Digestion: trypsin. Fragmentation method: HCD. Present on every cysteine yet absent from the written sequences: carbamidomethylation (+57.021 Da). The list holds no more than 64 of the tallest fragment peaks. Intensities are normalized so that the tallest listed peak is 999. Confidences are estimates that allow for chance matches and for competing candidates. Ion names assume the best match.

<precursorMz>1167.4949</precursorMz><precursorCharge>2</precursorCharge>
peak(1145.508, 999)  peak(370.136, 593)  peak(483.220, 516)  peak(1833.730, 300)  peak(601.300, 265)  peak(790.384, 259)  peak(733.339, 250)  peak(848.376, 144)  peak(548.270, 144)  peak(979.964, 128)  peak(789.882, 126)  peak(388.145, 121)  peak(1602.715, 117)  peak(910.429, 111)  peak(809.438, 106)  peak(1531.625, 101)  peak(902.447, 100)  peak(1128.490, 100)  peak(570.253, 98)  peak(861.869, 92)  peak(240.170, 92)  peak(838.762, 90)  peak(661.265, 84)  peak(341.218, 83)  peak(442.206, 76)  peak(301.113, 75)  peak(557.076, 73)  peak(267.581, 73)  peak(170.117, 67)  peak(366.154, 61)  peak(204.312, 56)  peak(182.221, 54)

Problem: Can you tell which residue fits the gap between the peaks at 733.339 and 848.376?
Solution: Between the peaks lies a gap of 115.037, matching aspartate (D), for which the residue mass is 115.027.

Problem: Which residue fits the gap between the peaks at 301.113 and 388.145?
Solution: The two peaks differ by 87.032; this matches serine (S), residue mass 87.032.

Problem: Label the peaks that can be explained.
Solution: 1145.51 = y11, 370.14 = b3-H2O, 483.22 = b4-H2O, 1833.73 = y17, 733.34 = y7, 848.38 = y8, 548.27 = y5, 388.15 = b3, 1602.72 = y15, 1531.63 = y14, 1128.49 = y11-NH3, 661.27 = b5, 301.11 = b2

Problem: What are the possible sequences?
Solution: (carb)-EQSICAAEEQPAEDGQGETNK
Confidence: 0.99

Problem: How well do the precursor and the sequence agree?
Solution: With a calculated m/z of 1167.4930, the error comes to +1.7 ppm.

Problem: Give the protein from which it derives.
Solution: Translocation protein SEC63 homolog (SEC63, Q9UGP8), residues 486 to 506.

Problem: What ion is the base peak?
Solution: Peak m/z 1145.508 -> y11: the last 11 residues (PAEDGQGETNK), charge 1+.

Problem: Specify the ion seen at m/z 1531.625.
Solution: The ion observed at m/z 1531.625 is y14. It represents the last 14 residues (EEQPAEDGQGETNK), charge 1+.